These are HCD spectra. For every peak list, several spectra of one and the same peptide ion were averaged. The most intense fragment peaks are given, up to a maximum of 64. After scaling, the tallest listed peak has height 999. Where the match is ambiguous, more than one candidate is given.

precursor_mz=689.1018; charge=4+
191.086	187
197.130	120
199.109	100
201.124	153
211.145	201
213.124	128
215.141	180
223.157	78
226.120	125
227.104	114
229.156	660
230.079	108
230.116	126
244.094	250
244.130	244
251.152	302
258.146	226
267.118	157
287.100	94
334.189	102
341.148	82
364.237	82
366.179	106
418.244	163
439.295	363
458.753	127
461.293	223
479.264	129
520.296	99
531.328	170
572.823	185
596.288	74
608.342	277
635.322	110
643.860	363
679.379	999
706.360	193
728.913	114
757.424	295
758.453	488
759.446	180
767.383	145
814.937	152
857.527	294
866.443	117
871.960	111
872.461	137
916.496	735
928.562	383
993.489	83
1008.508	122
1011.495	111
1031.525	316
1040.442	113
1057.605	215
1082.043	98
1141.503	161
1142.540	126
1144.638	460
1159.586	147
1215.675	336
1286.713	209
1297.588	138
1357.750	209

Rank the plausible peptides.
GVTPVHFDSANDGVAAASEAVNLLRDK, probability 99%

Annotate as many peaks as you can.
418.244 → y3
531.328 → y4
758.453 → y6
857.527 → y7
928.562 → y8
1057.605 → y9
1144.638 → y10
572.823 → y10++
1215.675 → y11
608.342 → y11++
1286.713 → y12
643.860 → y12++
1357.750 → y13
679.379 → y13++
728.913 → y14++
757.424 → y15++
814.937 → y16++
871.960 → y17++
1008.508 → y20++
1082.043 → y21++
767.383 → y22+++
866.443 → y25+++
258.146 → b3
1011.495 → b10
1297.588 → b13
244.130 → y2-H2O
520.296 → y9-H2O++
993.489 → b10-H2O
1159.586 → b24-H2O++
197.130 → int PV
199.109 → int TP
201.124 → int VT
230.079 → int ND
230.116 → int AAS
287.100 → int NDG
334.189 → int PVH
596.288 → int PVHFD
759.446 → y6 iso1
872.461 → y17++ iso1

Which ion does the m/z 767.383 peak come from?
The ion y22+++ accounts for m/z 767.383: the last 22 residues (HFDSANDGVAAASEAVNLLRDK), charge 3+.

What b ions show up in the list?
b3, b10 and b13.